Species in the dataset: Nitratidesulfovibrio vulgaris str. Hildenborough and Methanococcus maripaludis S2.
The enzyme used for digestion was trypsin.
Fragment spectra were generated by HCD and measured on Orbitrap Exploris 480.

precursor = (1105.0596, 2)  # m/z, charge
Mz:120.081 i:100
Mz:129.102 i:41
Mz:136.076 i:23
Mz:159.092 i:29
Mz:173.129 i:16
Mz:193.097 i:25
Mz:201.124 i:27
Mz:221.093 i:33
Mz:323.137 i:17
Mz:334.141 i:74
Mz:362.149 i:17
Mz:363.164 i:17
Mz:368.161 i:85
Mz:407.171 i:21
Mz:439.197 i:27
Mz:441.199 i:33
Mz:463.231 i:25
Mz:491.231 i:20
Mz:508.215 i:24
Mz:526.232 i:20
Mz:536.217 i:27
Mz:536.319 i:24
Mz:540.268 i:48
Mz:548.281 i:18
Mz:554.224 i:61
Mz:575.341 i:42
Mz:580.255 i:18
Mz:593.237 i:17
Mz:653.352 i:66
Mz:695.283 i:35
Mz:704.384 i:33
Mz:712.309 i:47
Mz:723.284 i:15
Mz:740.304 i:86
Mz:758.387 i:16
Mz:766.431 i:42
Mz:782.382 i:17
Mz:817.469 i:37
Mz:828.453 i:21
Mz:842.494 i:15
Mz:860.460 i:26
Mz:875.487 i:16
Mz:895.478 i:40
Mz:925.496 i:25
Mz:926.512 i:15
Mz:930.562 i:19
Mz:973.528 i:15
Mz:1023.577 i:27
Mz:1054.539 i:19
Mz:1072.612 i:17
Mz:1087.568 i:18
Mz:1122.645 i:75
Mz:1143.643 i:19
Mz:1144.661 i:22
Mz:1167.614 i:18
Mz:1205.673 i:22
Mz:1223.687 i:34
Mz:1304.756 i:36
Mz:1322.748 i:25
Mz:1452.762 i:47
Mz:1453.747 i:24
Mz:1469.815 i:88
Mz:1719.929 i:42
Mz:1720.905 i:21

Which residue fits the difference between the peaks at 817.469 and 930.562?
Here the gap is 113.093, a match for leucine or isoleucine (L/I) with its residue mass of 113.084.

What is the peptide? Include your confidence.
GYFADWPVEDVIIEKVTVE (confidence 0.99)

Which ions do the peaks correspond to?
575.341 y5, 704.384 y6, 817.469 y7, 930.562 y8, 1144.661 y10, 1469.815 y13, 828.453 y14++, 221.093 b2, 368.161 b3, 439.197 b4, 554.224 b5, 740.304 b6, 536.217 b5-H2O, 193.097 a2, 526.232 a5, 712.309 a6, 334.141 int(FAD), 441.199 int(PVED), 540.268 int(PVEDV), 653.352 int(PVEDVI), 120.081 imm(F), 136.076 imm(Y), 159.092 imm(W)

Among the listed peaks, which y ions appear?
y5, y6, y7, y8, y10, y13 and y14.

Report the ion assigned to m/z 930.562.
That peak, m/z 930.562, is y8: the last 8 residues (IIEKVTVE), charge 1+.

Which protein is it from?
peptidylprolyl isomerase (ppiB_1, A0A2L1CCJ2, Methanococcus maripaludis), residues 144 to 162; the same sequence is also encoded elsewhere (other genes: 2).